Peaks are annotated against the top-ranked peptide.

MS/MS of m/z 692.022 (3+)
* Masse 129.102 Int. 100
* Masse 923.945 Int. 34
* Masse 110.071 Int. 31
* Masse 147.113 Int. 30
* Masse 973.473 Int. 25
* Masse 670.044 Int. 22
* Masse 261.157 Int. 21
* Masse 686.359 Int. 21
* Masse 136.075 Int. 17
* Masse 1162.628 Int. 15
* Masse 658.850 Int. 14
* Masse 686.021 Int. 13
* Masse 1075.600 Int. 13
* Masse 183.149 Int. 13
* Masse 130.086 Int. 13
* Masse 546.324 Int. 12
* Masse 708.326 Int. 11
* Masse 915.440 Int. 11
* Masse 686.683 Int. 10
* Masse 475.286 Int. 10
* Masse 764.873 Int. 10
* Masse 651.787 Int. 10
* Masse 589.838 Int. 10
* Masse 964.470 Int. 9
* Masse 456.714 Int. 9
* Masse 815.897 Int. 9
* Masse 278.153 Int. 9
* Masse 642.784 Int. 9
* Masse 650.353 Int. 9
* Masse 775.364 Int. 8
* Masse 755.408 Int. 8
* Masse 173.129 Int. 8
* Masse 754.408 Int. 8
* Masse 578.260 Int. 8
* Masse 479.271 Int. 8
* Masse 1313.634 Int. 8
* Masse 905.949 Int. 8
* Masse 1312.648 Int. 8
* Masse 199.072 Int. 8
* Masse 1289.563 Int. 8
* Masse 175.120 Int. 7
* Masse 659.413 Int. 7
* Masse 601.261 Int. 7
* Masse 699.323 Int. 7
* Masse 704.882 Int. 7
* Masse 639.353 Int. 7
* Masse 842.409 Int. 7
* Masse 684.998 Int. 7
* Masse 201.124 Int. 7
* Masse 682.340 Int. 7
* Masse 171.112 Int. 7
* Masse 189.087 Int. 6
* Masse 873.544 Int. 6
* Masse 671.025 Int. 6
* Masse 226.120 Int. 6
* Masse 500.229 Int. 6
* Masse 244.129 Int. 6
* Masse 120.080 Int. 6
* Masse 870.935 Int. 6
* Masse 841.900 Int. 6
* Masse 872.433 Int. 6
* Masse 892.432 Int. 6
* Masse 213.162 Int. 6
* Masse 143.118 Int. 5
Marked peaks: {"147.113": "y1", "261.157": "y2", "475.286": "y4", "546.324": "y5", "659.413": "y6", "873.544": "y8", "1075.600": "y10", "1162.628": "y11", "650.353": "y12(2+)", "815.897": "y15(2+)", "872.433": "y16(2+)", "923.945": "y17(2+)", "973.473": "y18(2+)", "775.364": "b7", "456.714": "b8(2+)", "500.229": "b9(2+)", "601.261": "b11(2+)", "651.787": "b12(2+)", "708.326": "b13(2+)", "764.873": "b14(2+)", "964.470": "b18(2+)", "129.102": "y1-H2O", "130.086": "y1-NH3", "244.129": "y2-NH3", "915.440": "y17-NH3(2+)", "642.784": "b12-H2O(2+)", "699.323": "b13-H2O(2+)", "841.900": "b16-H2O(2+)", "842.409": "b16-NH3(2+)", "686.021": "parent-H2O(3+)", "110.071": "imm. H", "686.359": "parent-H2O(3+) iso1"}
Candidate: KVCIDSEHSSDTLLATLNK
Probability correct: 0.99
Not ruled out: n/a
Chemical formula: C87H148N24O32S
Calculated mass: 2073.0412 Da
Matched intensity: 65%
Backbone bonds with an ion: 14 of 18
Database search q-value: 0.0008
From protein: Copper transport protein ATOX1 (Atox1, O08997)
Location: 39-57
Taxon: Mus musculus
Measured neutral mass: 2073.044 Da
Stretches of unproven order: D5-E7, S10-D11, T16-L17

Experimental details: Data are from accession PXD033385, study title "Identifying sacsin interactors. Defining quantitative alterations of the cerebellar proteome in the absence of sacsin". The study's record names Homo sapiens and Mus musculus. The sample: strain: C57BL/6; material: cerebellum; genotype: wild type; extract: whole tissue lysate (8 M urea); method: Orbitrap Exploris 480. The protease here was trypsin. The technique used to fragment the peptides was HCD.